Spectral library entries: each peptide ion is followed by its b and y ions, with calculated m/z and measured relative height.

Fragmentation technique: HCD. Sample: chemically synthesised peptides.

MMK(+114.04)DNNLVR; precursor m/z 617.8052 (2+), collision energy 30
175.1190	350	y1
274.1874	140	y2
387.2714	90	y3
486.7647	519	y7++
501.3144	90	y4
505.2261	280	b3
552.2849	519	y8++
615.3573	370	y5
730.3842	999	y6
972.5221	919	y7
1103.5626	270	y8

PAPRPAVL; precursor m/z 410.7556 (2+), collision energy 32
132.1019	90	y1
169.0972	200	b2
231.1703	20	y2
295.6741	50	b6++
399.2602	50	y4
422.2510	80	b4
555.3613	30	y5
590.3409	150	b6
652.4141	999	y6
689.4093	70	b7
723.4512	300	y7

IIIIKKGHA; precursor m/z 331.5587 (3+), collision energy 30
227.1139	260	y2
227.1754	460	b2
270.6663	110	y5++
284.1353	430	y3
327.2083	440	y6++
383.7503	430	y7++
412.2303	529	y4
440.2924	270	y8++
540.3253	999	y5
653.4093	959	y6
766.4934	170	y7

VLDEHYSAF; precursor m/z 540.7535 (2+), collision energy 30
166.0863	999	y1
213.1598	290	b2
237.1234	160	y2
328.1867	30	b3
422.6954	40	b7++
487.2187	20	y4
594.2882	90	b5
624.2776	100	y5
753.3203	80	y6
757.3515	100	b6
844.3835	210	b7
868.3472	659	y7
915.4207	210	b8
981.4312	320	y8

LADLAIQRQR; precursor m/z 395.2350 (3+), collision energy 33
175.1190	440	y1
185.1284	140	b2
300.1554	220	b3
303.1775	70	y2
350.7143	60	y5++
386.2328	150	y6++
442.7749	999	y7++
500.2883	689	y8++
535.8069	929	y9++
700.4213	40	y5
771.4584	30	y6